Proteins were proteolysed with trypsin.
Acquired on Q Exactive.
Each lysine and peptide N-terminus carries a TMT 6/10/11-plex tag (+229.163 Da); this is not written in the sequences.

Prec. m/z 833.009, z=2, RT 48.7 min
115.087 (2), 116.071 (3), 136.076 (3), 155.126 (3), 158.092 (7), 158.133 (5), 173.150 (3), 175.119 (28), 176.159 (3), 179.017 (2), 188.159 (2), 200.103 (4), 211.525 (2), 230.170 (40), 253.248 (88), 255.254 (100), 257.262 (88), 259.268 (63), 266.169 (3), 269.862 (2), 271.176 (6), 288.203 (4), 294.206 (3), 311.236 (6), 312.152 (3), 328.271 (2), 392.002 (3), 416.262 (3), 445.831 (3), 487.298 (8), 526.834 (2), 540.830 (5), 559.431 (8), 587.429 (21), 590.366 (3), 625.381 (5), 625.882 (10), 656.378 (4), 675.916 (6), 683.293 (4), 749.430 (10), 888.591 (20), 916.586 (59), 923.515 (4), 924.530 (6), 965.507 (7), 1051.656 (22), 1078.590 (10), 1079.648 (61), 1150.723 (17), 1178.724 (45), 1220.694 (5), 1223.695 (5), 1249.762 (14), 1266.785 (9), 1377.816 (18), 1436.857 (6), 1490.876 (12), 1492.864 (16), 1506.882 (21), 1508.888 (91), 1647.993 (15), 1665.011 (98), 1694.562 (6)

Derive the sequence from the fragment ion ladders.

At charge 2+, a precursor m/z of 833.009 gives a neutral mass of 1664.003 Da.

y series, C-terminal residue first, counted from water plus a proton (19.018):
y1 175.119: +156.101 = R
y2 288.203: +113.084 = L/I
y3 416.262: +128.059 = Q
y4 487.298: +71.036 = A
y6 749.430: +262.132 = possibly V + Y (order not shown)
y8 965.507: +216.077 = possibly C + L/I, or D + T, or E + S (order not shown)
y9 1078.590: +113.083 = L/I
Interval from the last y ion to the full peptide (MH+): 586.42 = K(+229.16) with the terminal +229.16

b ladder, starting at 1.007 for a proton, read from the N-terminus:
b1 587.429: +586.422 = K(+229.16) with the terminal +229.16
b? 916.586: +329.157 = a gap of unknown composition
b? 1079.648: +163.062 = Y
b? 1178.724: +99.076 = V
b? 1249.762: +71.038 = A
b? 1377.816: +128.054 = Q
Taking water and the last b ion from MH+ leaves 269.18 = possibly L/I + R (order not shown)

What the steps support is KL{216.077}YVAQLR; they leave the rest open. L stands for leucine or isoleucine, which have the same mass.

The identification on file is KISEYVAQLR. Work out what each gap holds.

216.077: SE, 216.075 by calculation
Peptide mass: 1664.003 Da (calculated).

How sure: confident
Ions assigned: p at 1665.011 | b5 at 1079.648 | b4 at 916.586 | b6 at 1178.724 | whole tag at 230.170 | y1 at 175.119 | a5 at 1051.656 | b1 at 587.429 | a4 at 888.591 | b8 at 1377.816 | a6 at 1150.723 | b7 at 1249.762 | y6 at 749.430 | y9 at 1078.590 | y4 at 487.298 | a1 at 559.431 | y8 at 965.507 | y1-NH3 at 158.092 | y2-NH3 at 271.176 | b7(2+) at 625.381 | y2 at 288.203 | y3 at 416.262 | imm(Y) at 136.076